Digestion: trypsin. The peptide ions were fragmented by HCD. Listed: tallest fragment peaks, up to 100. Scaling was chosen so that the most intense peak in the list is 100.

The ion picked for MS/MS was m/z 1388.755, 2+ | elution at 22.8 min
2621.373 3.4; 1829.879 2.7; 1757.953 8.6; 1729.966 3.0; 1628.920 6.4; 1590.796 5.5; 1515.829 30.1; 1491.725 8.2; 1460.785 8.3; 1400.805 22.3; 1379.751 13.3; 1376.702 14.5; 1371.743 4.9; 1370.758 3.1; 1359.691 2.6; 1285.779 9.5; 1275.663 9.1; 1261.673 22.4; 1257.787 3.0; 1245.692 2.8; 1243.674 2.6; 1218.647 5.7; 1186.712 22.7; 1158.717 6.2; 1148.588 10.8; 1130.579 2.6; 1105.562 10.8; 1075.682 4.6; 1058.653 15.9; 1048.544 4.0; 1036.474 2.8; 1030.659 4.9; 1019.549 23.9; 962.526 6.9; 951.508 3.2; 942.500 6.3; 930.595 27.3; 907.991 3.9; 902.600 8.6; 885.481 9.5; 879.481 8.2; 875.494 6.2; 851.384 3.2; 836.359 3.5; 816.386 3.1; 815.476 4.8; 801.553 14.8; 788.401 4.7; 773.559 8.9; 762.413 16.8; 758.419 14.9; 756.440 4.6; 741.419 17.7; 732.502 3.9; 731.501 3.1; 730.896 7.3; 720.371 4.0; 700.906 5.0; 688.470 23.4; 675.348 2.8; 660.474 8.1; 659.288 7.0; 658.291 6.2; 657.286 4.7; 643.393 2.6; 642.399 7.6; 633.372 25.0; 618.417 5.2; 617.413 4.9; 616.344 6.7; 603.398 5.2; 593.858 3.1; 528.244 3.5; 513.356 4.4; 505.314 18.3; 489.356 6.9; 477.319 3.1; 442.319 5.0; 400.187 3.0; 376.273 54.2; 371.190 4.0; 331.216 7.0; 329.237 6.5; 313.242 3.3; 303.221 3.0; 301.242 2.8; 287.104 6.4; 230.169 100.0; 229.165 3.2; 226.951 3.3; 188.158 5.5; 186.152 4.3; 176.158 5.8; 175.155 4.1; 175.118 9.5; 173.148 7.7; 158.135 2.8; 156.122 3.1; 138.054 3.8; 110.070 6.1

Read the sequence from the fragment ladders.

The neutral mass is 2775.495 Da for the 2+ precursor at m/z 1388.755.

Here is the y series, read from the C-terminus and starting from water plus a proton (19.018):
y1 376.273: +357.255 = K(+229.16)
y2 505.314: +129.041 = E
y3 633.372: +128.058 = Q
y4 762.413: +129.041 = E
y5 875.494: +113.081 = L/I
y6 962.526: +87.032 = S
y7 1019.549: +57.023 = G
y8 1148.588: +129.039 = E
y9 1261.673: +113.085 = L/I
y10 1376.702: +115.029 = D
y11 1491.725: +115.023 = D
y12 1590.796: +99.071 = V
Delta (MH+ - last y): 1185.71 = a gap of unknown composition

b series, read from the N-terminus, beginning at a proton (1.007):
b1 331.216: +330.209 = T with the terminal +229.16
b2 688.470: +357.254 = K(+229.16)
b3 801.553: +113.083 = L/I
b4 930.595: +129.042 = E
b5 1058.653: +128.058 = Q
b6 1186.712: +128.059 = Q
b7 1285.779: +99.067 = V
b8 1400.805: +115.026 = D
b9 1515.829: +115.024 = D
b10 1628.920: +113.091 = L/I
b11 1757.953: +129.033 = E

The peptide comes out as (tmt)-TK(tmt)LEQQVDDLEGSLEQEK(tmt), calculated mass 2775.511 Da. Note that the steps do not separate L from I.

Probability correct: 99%
Fragment annotation: 230.169 is intact tag, 376.273 is y1, 1515.829 is b9, 930.595 is b4, 633.372 is y3, 1019.549 is y7, 688.470 is b2, 1186.712 is b6, 1261.673 is y9, 1400.805 is b8, 505.314 is y2, 762.413 is y4, 1058.653 is b5, 758.419 is b9 2+, 801.553 is b3, 1376.702 is y10, 1379.751 is prec-H2O 2+, 1148.588 is y8, 1285.779 is b7, 773.559 is a3, 1757.953 is b11, 902.600 is a4, 879.481 is b11 2+, 1491.725 is y11, 660.474 is a2, 331.216 is b1, 962.526 is y6, 616.344 is y3-NH3, 1628.920 is b10, 942.500 is b13-H2O 2+, 1158.717 is a6, 875.494 is y5, 1590.796 is y12, 1030.659 is a5, 371.190 is internal LEQ, 907.991 is b12 2+, 951.508 is b13 2+, 1257.787 is a7, 1729.966 is a11, 303.221 is a1, 1829.879 is y14-NH3, 1243.674 is y9-H2O, 1130.579 is y8-H2O